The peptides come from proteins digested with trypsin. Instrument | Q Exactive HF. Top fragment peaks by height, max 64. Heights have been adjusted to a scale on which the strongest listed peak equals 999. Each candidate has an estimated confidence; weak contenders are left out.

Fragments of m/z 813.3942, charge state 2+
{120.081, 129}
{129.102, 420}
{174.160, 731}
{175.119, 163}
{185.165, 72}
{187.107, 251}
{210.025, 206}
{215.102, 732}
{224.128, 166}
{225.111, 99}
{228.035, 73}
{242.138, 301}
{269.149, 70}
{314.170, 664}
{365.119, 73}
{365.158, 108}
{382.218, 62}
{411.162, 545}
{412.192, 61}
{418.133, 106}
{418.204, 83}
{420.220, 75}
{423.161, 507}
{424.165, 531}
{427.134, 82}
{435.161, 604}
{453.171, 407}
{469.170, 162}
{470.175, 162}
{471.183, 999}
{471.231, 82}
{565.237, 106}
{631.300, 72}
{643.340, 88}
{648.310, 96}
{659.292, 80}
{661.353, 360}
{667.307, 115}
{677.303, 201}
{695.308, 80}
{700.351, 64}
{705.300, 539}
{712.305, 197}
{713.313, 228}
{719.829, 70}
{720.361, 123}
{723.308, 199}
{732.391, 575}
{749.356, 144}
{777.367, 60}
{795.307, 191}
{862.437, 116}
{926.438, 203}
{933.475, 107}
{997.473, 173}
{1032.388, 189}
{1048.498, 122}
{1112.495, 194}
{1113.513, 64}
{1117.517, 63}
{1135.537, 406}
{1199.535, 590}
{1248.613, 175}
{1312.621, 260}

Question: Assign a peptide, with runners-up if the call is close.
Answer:
- DVVISDALTFM[+15.9949]AGDR, firm, 99%

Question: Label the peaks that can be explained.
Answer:
175.119 y1
418.204 y4
565.237 y5
712.305 y6
926.438 y8
997.473 y9
1112.495 y10
1199.535 y11
1312.621 y12
215.102 b2
314.170 b3
700.351 b7
648.310 y6-CH4SO
749.356 y7-CH4SO
862.437 y8-CH4SO
933.475 y9-CH4SO
1048.498 y10-CH4SO
1135.537 y11-CH4SO
1248.613 y12-CH4SO
187.107 a2
120.081 imm(F)

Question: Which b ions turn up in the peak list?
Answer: b2, b3 and b7.

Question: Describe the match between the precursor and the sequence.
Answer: Expected m/z 813.3956; deviation -1.7 ppm.